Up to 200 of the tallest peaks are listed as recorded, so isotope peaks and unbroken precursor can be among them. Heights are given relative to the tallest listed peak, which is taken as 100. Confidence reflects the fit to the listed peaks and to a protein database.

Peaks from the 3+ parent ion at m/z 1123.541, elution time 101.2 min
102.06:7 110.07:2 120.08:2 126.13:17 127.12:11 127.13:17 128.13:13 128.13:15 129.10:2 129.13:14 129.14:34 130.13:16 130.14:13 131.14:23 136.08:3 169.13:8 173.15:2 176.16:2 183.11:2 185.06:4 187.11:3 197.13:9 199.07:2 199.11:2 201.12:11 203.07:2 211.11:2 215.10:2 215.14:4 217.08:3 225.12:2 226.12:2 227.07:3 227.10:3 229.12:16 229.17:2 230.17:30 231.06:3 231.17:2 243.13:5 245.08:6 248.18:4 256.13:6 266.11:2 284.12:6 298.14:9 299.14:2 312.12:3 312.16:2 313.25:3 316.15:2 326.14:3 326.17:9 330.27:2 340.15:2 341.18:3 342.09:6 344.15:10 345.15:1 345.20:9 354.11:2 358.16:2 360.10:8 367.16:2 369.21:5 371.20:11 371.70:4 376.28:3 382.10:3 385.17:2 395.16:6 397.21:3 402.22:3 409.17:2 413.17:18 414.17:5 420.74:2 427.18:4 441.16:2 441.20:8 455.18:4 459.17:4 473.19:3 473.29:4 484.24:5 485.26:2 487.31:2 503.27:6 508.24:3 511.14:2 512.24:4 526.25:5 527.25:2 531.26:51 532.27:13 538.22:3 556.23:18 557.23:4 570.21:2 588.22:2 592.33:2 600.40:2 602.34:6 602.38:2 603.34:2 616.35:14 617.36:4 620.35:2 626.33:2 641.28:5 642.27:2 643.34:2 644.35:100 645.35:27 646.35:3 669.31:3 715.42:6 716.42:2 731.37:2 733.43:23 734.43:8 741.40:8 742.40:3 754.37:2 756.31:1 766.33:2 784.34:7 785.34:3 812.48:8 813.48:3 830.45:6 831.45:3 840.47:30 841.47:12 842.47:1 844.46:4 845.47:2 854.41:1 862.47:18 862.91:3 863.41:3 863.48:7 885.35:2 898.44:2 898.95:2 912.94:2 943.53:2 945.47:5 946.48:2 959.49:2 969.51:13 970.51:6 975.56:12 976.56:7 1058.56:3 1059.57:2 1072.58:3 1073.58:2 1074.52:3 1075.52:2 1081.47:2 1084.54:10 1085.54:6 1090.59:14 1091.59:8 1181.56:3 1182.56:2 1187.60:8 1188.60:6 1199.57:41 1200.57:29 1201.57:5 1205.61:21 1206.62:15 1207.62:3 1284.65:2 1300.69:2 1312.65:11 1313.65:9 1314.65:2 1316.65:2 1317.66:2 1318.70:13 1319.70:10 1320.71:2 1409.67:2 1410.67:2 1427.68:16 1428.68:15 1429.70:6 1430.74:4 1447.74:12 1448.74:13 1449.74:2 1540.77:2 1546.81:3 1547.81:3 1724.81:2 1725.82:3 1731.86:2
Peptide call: [+229.1629]-DGELPVEDDIDLS[+79.9663]DVELDDLEK[+229.1629]DEL (99%)
Mods: a TMT 6/10/11-plex tag on the N-terminus, phosphorylation on S13 and a TMT 6/10/11-plex tag on K22
Elemental formula: C135[13C]8H229N28[15N]2O60P
Calculated monoisotopic mass: 3367.5737 Da
Explained intensity: 80%
Bond coverage: 20 of 24
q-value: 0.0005
Residues whose order the peaks leave open: S13-D14, K22-L25
Fragment annotation: 733.43 [y4], 862.47 [y5], 975.56 [y6], 1090.59 [y7], 1205.61 [y8], 1318.70 [y9], 1447.74 [y10], 1546.81 [y11], 345.20 [b1], 402.22 [b2], 531.26 [b3], 644.35 [b4], 741.40 [b5], 840.47 [b6], 969.51 [b7], 1084.54 [b8], 1199.57 [b9], 1312.65 [b10], 1427.68 [b11], 1540.77 [b12], 243.13 [y2-H2O], 358.16 [y3-H2O], 715.42 [y4-H2O], 844.46 [y5-H2O], 1072.58 [y7-H2O], 1187.60 [y8-H2O], 1300.69 [y9-H2O], 1410.67 [y22-H2O++], 626.33 [b4-H2O], 1181.56 [b9-H2O], 1409.67 [b11-H2O], 1724.81 [b14-H3PO4], 503.27 [a3], 616.35 [a4], 812.48 [a6], 1284.65 [a10], 169.13 [int(PV-CO)], 187.11 [int(DV-CO)], 197.13 [int(PV)], 201.12 [int(VE-CO)], 203.07 [int(DD-CO)], 211.11 [int(VE-H2O)], 215.10 [int(DV)], 217.08 [int(ED-CO)], 227.07 [int(ED-H2O)], 229.12 [int(VE)], 231.06 [int(DD)], 245.08 [int(ED)], 326.14 [int(VED-H2O)], 326.17 [int(PVE)], 342.09 [int(EDD-H2O)], 344.15 [int(VED)], 360.10 [int(EDD)], 382.10 [int(S[+79.9663]DV)], 397.21 [int(GELP)], 441.20 [int(PVED)], 459.17 [int(VEDD)], 473.19 [int(EDDI)], 473.29 [int(K[+229.1629]D)], 487.31 [int(EK[+229.1629])], 511.14 [int(DLS[+79.9663]D)], 556.23 [int(PVEDD)], 600.40 [int(LEK[+229.1629])], 602.34 [int(EK[+229.1629]D)], 669.31 [int(PVEDDI)], 102.06 [imm E], 230.17 [tag ion], 126.13 [reporter ion], 127.12 [reporter ion], 127.13 [reporter ion], 128.13 [reporter ion], 128.13 [reporter ion], 129.13 [reporter ion], 129.14 [reporter ion], 130.13 [reporter ion], 130.14 [reporter ion], 131.14 [reporter ion], 231.17 [tag ion isotope], 345.15 [int(VED) isotope], 532.27 [b3 isotope], 557.23 [int(PVEDD) isotope], 603.34 [int(EK[+229.1629]D) isotope], 617.36 [a4 isotope], 645.35 [b4 isotope], 646.35 [b4 2nd isotope], 716.42 [y4-H2O isotope], 734.43 [y4 isotope], 742.40 [b5 isotope], 813.48 [a6 isotope], 841.47 [b6 isotope], 842.47 [b6 2nd isotope], 845.47 [y5-H2O isotope], 863.48 [y5 isotope], 970.51 [b7 isotope], 976.56 [y6 isotope], 1073.58 [y7-H2O isotope], 1085.54 [b8 isotope], 1091.59 [y7 isotope], 1182.56 [b9-H2O isotope], 1188.60 [y8-H2O isotope], 1200.57 [b9 isotope], 1201.57 [b9 2nd isotope], 1206.62 [y8 isotope], 1207.62 [y8 2nd isotope], 1313.65 [b10 isotope], 1314.65 [b10 2nd isotope], 1319.70 [y9 isotope], 1320.71 [y9 2nd isotope], 1428.68 [b11 isotope], 1448.74 [y10 isotope], 1449.74 [y10 2nd isotope], 1547.81 [y11 isotope], 1725.82 [b14-H3PO4 isotope]

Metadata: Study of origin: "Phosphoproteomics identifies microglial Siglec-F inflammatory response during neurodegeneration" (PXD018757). Organism of origin: Mus musculus. Experimental condition: method: TMT labelled, phosphopeptide enrichment, LC-MS/MS. Enzyme: trypsin. Fragmentation: HCD.